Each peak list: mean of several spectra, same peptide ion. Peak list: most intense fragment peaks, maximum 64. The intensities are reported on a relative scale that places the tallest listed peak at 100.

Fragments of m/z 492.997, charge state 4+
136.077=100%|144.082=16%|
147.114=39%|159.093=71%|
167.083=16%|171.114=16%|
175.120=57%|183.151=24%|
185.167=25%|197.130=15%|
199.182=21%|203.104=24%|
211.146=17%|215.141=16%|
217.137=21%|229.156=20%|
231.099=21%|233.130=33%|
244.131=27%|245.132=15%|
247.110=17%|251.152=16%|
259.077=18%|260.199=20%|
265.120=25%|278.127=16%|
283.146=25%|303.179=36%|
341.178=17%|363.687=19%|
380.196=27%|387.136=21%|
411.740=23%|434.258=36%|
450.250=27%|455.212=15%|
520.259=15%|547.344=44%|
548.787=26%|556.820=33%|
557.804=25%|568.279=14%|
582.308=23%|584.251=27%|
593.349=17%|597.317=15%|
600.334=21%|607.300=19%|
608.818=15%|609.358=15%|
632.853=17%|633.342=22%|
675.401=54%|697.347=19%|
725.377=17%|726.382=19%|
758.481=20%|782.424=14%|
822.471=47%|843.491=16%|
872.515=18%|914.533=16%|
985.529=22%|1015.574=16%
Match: FKEYWTEYFQIMKR
How sure: 0.99
Modified residues: none
Molecular formula: C95H133N21O23S
Monoisotopic mass: 1967.9604 Da
Matched intensity: 33%
From protein: NADP-dependent malic enzyme (maeB, P76558)
Location: 507-520
Protein's organism: Escherichia coli
Peak identities: 136.077 is Imm-Y | 159.093 is Imm-W | 175.120 is y1 | 675.401 is y5 | 822.471 is y6 | 547.344 is y4 | 434.258 is y3 | 548.787 is y8-H2O(2+) | 411.740 is y6(2+) | 985.529 is y7 | 607.300 is int. KEYW | 520.259 is int. FQIM | 568.279 is b4

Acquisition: The sample is from Escherichia coli. The peptide ions were fragmented by HCD.